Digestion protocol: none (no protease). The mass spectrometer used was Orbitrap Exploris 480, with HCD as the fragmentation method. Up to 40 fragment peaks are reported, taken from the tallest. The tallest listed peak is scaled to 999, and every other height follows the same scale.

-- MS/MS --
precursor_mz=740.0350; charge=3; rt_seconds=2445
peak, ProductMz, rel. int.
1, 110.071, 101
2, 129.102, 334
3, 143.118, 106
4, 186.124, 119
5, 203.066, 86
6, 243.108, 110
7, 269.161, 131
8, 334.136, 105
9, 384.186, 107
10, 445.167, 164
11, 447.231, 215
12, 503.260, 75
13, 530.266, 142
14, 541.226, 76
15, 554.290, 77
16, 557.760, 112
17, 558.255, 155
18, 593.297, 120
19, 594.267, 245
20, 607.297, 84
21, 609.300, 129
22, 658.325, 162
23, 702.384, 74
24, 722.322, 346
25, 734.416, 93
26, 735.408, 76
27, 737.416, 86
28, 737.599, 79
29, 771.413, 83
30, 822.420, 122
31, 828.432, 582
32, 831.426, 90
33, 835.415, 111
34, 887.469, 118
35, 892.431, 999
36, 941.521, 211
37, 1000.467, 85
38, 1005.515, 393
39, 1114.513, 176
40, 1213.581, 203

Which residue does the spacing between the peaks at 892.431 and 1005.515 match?
The difference is 113.084, which corresponds to leucine or isoleucine (L/I), residue mass 113.084.

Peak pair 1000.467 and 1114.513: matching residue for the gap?
A residue mass of 114.043, that of asparagine (N), matches the observed gap of 114.046.

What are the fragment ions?
internal GK at 186.124, b2 at 203.066, internal NQ at 243.108, b4 at 445.167, y4 at 447.231, y9²⁺ at 503.260, y5-CH4SO at 530.266, b5-NH3 at 541.226, b10²⁺ at 557.760, b5 at 558.255, y5 at 594.267, b11²⁺ at 607.297, y6-CH4SO at 658.325, y6 at 722.322, y7-CH4SO at 771.413, y15-NH3²⁺ at 822.420, y8-CH4SO at 828.432, y7 at 835.415, y16²⁺ at 887.469, y8 at 892.431, y9-CH4SO at 941.521, b9 at 1000.467, y9 at 1005.515, b10 at 1114.513, b11 at 1213.581

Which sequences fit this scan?
SDNQLQEGKNVIGLQM[+15.9949]GTNR, confident

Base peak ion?
For m/z 892.431, the assignment is y8: the last 8 residues (GLQMGTNR), charge 1+.